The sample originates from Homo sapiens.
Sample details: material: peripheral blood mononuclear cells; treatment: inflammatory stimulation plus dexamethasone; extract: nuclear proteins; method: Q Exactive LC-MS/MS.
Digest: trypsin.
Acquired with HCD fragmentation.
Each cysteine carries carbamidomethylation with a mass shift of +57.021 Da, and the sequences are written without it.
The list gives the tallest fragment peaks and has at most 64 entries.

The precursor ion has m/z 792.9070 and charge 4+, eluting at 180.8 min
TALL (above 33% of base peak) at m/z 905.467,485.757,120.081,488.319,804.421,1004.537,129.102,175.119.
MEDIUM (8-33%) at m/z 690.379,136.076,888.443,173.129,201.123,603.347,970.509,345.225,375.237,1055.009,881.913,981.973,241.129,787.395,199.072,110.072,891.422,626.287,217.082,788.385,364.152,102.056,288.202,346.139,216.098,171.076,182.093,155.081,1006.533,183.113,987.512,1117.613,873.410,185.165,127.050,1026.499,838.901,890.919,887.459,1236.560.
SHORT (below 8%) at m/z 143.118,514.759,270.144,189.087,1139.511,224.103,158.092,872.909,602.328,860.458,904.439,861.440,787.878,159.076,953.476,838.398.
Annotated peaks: 175.119 is y1 +R, 288.202 is y2 +L, 375.237 is y3 +S, 488.319 is y4 +L, 603.347 is y5 +D, 690.379 is y6 +S, 804.421 is y7 +N, 905.467 is y8 +T, 1004.537 is y9 +V, 1117.613 is y10 +L, 217.082 is b2 +ES, 364.152 is b3 +F, 860.458 is b7, 890.919 is b16^2+, 1026.499 is b19^2+ +LSA, 158.092 is y1-NH3, 787.395 is y7-NH3, 887.459 is y8-H2O, 888.443 is y8-NH3, 987.512 is y9-NH3, 199.072 is b2-H2O, 346.139 is b3-H2O, 787.878 is b14-H2O^2+, 838.398 is b15-H2O^2+, 881.913 is b16-H2O^2+, 981.973 is b18-H2O^2+, 102.056 is a1, 189.087 is a2, 159.076 is AS internal, 173.129 is SL-CO internal, 183.113 is SL-H2O internal, 201.123 is SL internal, 216.098 is TN internal, 120.081 is imm(F), 788.385 is b14-H2O^2+ 13C, 838.901 is b15-H2O^2+ 13C, 891.422 is b16^2+ 13C
First choice: ESFLNLRKDDASESTSLSALVTNSDLSLR
ID confidence: confident, 99%
Other contenders: n/a
Modified residues: none
Chemical formula: C133H222N38O51
Monoisotopic mass: 3167.5946 Da
Mass error: +1.3 ppm
Intensity explained: 64%
Protein: FGFR1 oncogene partner 2 (FGFR1OP2, Q9NVK5)
Protein positions: 223-251
Organism: Homo sapiens
Order taken from the database: E1-S2, L4-R7, K8-S16, L17-A19